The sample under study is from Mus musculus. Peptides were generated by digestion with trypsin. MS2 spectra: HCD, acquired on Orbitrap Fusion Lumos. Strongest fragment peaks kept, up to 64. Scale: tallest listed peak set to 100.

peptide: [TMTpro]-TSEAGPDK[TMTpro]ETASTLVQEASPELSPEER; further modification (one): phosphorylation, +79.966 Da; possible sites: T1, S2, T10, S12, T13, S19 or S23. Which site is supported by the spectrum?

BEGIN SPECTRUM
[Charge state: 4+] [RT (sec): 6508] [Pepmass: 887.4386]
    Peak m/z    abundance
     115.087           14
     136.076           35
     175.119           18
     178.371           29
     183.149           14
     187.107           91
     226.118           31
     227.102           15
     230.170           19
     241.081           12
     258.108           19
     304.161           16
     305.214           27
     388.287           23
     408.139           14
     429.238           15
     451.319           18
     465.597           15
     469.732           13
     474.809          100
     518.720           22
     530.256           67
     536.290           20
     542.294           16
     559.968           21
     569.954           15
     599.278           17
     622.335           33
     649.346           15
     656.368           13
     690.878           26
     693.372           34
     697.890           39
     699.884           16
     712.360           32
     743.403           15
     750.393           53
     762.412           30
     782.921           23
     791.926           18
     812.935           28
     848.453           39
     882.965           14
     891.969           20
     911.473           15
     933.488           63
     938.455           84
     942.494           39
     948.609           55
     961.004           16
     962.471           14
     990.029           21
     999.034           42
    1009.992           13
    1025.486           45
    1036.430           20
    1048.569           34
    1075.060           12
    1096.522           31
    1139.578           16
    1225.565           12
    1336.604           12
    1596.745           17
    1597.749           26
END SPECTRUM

Position of the modification: S23. Written out: [TMTpro]-TSEAGPDK[TMTpro]ETASTLVQEASPELS[Phospho]PEER. A fit to y(8)^2 at 518.720 and y(8) at 1036.430 is obtained with S23 and not with S19. Evidence: b(13)^2 at 942.494, b(14)^2 at 999.034 and b(15)^2 at 1048.569. Fits S23. Does not fit T13. S23 fits b(13)^2 at 942.494, b(14)^2 at 999.034 and b(15)^2 at 1048.569; the alternative, S12, fails to.

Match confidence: 0.99
Peak annotations:
175.119,y(1) +R
304.161,y(2) +E
530.256,y(4) +PE
1036.430,y(8)
518.720,y(8)^2
622.335,b(3) +[TMTpro]-TSE
693.372,b(4) +A
750.393,b(5) +G
962.471,b(7) +PD
697.890,b(8)^2 +K[TMTpro]
762.412,b(9)^2 +E
812.935,b(10)^2 +T
848.453,b(11)^2 +A
891.969,b(12)^2 +S
942.494,b(13)^2 +T
999.034,b(14)^2 +L
1048.569,b(15)^2 +V
599.278,y(5)-H3PO4
712.360,y(6)-H3PO4
938.455,y(8)-H3PO4
469.732,y(8)-H3PO4^2
1025.486,y(9)-H3PO4
1096.522,y(10)-H3PO4
1225.565,y(11)-H3PO4
882.965,b(12)-H2O^2
933.488,b(13)-H2O^2
990.029,b(14)-H2O^2
226.118,int. AGP
227.102,int. PE
258.108,int. QE
305.214,intact tag